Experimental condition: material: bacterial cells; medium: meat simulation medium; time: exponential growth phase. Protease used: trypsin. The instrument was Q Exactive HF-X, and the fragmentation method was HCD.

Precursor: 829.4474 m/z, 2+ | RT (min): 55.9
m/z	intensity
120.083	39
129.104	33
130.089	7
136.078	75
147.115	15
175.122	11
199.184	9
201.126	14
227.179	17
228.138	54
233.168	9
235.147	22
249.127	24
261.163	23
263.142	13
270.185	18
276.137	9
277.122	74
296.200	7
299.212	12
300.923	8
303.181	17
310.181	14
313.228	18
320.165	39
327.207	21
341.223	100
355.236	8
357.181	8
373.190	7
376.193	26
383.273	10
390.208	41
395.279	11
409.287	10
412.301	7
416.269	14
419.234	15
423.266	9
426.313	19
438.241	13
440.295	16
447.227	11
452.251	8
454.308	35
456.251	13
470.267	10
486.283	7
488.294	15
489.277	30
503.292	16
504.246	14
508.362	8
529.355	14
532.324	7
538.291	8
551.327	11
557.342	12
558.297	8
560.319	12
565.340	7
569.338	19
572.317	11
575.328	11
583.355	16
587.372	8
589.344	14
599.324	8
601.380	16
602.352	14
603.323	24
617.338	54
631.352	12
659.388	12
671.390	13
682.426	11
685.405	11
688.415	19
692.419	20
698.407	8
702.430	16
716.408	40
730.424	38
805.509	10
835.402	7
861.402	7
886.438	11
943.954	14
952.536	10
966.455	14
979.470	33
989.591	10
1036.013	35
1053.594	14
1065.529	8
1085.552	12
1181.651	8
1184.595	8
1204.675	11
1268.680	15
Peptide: FELSQTM(+15.99)IYLIQR
Estimated probability: 99%
Not ruled out: nothing close
Modifications: oxidation on M7; Chemical formula: C75H120N18O22S; Calculated monoisotopic mass: 1656.8545 Da; Error: +15.5 ppm; Explained intensity: 22%; Backbone bonds with an ion: 11 of 12
Labelled peaks: imm F = 120.083; imm Y = 136.078; y1 = 175.122; a2 = 249.127; b2 = 277.122; y2 = 303.181; b3 = 390.208; y3 = 416.269; y4 = 529.355; y5 = 692.419; y6 = 805.509; y7 = 952.536; y8-CH4SO = 989.591; y8 = 1053.594; y9 = 1181.651; y10 = 1268.680
Probably co-isolated: GVYVLADSGEGEKTTAEMIDLYK (3+, m/z 830.42): y1 = 147.115; y2 = 310.181; b3 = 320.165; b4 = 419.234; y3 = 423.266; b5 = 532.324; y4 = 538.291; y10 = 1184.595